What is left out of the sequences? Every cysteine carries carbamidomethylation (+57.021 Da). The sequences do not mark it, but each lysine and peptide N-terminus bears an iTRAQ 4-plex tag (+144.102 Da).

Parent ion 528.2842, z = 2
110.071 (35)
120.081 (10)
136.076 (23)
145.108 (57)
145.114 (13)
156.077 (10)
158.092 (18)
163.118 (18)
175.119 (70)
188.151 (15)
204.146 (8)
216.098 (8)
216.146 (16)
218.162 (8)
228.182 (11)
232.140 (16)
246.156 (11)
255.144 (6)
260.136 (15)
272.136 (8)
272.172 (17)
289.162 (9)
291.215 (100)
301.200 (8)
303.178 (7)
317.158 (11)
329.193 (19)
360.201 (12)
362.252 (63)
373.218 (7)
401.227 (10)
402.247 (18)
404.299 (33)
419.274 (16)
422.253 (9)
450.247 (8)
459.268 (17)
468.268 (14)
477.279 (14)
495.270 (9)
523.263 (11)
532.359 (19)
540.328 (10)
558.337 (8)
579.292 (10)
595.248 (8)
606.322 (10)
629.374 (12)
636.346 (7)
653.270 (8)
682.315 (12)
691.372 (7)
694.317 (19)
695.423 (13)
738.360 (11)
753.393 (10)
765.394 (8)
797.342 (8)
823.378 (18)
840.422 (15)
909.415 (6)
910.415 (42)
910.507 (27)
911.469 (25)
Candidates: {"ASFEDAK": "99%"}
Modifications: only the fixed ones
Intensity explained: 35%
Cleavages seen: 6 of 6
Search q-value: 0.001
Source protein: Nucleolin (Ncl, P09405)
Location: 532-538
Protein's organism: Mus musculus
Precursor neutral mass: 1054.554 Da
Cleavage: one end was not made by the enzyme
Residues whose order the peaks leave open: none
Fragment matches: 291.215: y1; 362.252: y2; 477.279: y3; 606.322: y4; 753.393: y5; 840.422: y6; 216.146: b1; 303.178: b2; 450.247: b3; 579.292: b4; 694.317: b5; 459.268: y3-H2O; 188.151: a1; 422.253: a3; 120.081: Imm-F; 145.108: tag ion

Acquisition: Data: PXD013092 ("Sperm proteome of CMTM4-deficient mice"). The biological material was derived from Mus musculus. Proteins were proteolysed with trypsin. MS instrument: Q Exactive.